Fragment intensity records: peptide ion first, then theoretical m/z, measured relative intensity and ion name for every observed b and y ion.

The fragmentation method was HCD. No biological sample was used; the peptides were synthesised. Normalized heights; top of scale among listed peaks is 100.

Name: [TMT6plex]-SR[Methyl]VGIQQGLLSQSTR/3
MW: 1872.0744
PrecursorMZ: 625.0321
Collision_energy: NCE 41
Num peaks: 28
175.1190 66 y1
244.1631 6 b2(2+)
276.1666 11 y2
317.2022 8 b1
322.2081 8 b4(2+)
363.1987 13 y3
378.7501 5 b5(2+)
442.7794 26 b6(2+)
491.2572 11 y4
506.8087 33 b7(2+)
535.3194 100 b8(2+)
578.2892 63 y5
591.8615 65 b9(2+)
648.4035 27 b10(2+)
691.3734 58 y6
691.9195 8 b11(2+)
755.9488 6 b12(2+)
756.4929 8 b5
804.4574 13 y7
849.9886 14 b14(2+)
861.4789 65 y8
884.5515 9 b6
989.5374 26 y9
1012.6101 7 b7
1069.6316 9 b8
1117.5961 9 y10
1287.7015 8 y12
1386.7699 5 y13

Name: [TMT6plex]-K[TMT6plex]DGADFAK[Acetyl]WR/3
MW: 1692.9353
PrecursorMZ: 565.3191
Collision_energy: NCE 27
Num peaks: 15
175.1190 12 y1
294.2177 6 b1(2+)
351.7312 100 b2(2+)
361.1983 3 y2
380.2419 6 b3(2+)
415.7604 7 b4(2+)
473.2739 79 b5(2+)
546.8081 7 b6(2+)
582.3267 14 b7(2+)
602.3409 5 y4
667.3795 28 b8(2+)
749.4093 30 y5
760.4191 7 b9(2+)
864.4363 5 y6
992.4948 25 y8

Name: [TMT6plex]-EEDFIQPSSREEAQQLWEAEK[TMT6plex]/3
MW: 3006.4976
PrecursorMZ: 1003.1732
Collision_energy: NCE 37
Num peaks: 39
359.2128 25 b1
376.2757 46 y1
488.2554 18 b2
505.3183 16 y2
576.3555 32 y3
603.2823 100 b3
705.3980 20 y4
709.8593 3 b10(2+)
750.3508 54 b4
774.3806 3 b11(2+)
838.9019 5 b12(2+)
863.4348 36 b5
873.4547 1 y12(2+)
874.4205 4 b13(2+)
891.4774 24 y5
938.4498 8 b14(2+)
960.4866 1 y14(2+)
991.4934 44 b6
1004.5614 10 y6
1009.0131 9 y15(2+)
1059.0211 7 b16(2+)
1073.0424 4 y16(2+)
1088.5461 2 b7
1129.5844 3 y17(2+)
1132.6200 3 y7
1152.0607 3 b17(2+)
1175.5781 3 b8
1203.1185 9 y18(2+)
1216.5820 6 b18(2+)
1252.1006 3 b19(2+)
1260.6321 4 y19(2+)
1262.6102 2 b9
1316.6218 3 b20(2+)
1325.1533 2 y20(2+)
1331.7157 4 y9
1418.7113 2 b10
1460.7583 2 y10
1589.8009 2 y11
1676.7965 3 b12

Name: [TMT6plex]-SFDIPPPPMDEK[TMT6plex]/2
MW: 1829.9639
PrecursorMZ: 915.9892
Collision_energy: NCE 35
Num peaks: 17
317.2022 7 b1
376.2757 10 y1
464.2707 4 b2
473.2493 12 y6(2+)
505.3183 17 y2
521.7756 6 y7(2+)
570.3021 8 y8(2+)
579.2976 100 b3
620.3453 4 y3
692.3817 27 b4
751.3857 2 y4
789.4344 8 b5
848.4385 12 y5
945.4913 36 y6
1042.5441 31 y7
1139.5968 38 y8
1252.6809 3 y9

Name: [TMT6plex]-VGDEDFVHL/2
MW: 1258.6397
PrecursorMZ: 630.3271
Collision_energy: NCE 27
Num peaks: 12
269.1608 16 y2
329.2386 1 b1
368.2292 1 y3
501.2870 2 b3
515.2977 1 y4
564.7798 13 b8(2+)
630.3246 100 y5
745.3566 3 b5
759.3672 1 y6
892.4250 4 b6
931.4156 1 y8
991.4934 10 b7

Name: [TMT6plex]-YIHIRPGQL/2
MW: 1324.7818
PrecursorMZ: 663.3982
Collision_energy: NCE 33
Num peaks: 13
393.2336 100 b1
414.2347 45 y4
456.7845 82 b5(2+)
506.3176 65 b2
533.8216 14 b7(2+)
570.3358 20 y5
597.8509 65 b8(2+)
643.3765 43 b3
683.4199 31 y6
756.4606 22 b4
820.4788 73 y7
912.5617 14 b5
933.5629 63 y8

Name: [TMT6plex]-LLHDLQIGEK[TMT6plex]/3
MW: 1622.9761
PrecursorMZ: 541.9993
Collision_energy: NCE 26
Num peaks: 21
297.2023 2 b3(2+)
338.2156 2 y4(2+)
354.7157 27 b4(2+)
376.2757 8 y1
402.2448 3 y5(2+)
411.2578 23 b5(2+)
456.3383 2 b2
458.7869 1 y6(2+)
475.2870 100 b6(2+)
505.3183 8 y2
531.8291 30 b7(2+)
560.3398 9 b8(2+)
562.3398 65 y3
593.3973 4 b3
624.8611 4 b9(2+)
675.4238 31 y4
708.4242 6 b4
803.4824 8 y5
821.5082 9 b5
916.5665 1 y6
949.5668 3 b6

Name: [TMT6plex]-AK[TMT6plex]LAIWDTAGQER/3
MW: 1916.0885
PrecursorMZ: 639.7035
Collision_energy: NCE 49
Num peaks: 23
175.1190 87 y1
301.2073 37 b1
304.1616 7 y2
329.7362 64 b2(2+)
386.2783 81 b3(2+)
421.7968 100 b4(2+)
432.2201 5 y3
478.3389 34 b5(2+)
489.2416 17 y4
560.2787 16 y5
571.3785 6 b6(2+)
628.8920 38 b7(2+)
658.4652 23 b2
661.3264 76 y6
679.4158 3 b8(2+)
771.5493 14 b3
776.3533 17 y7
842.5864 9 b4
955.6705 4 b5
962.4326 11 y8
1075.5167 3 y9
1146.5538 5 y10
1259.6378 2 y11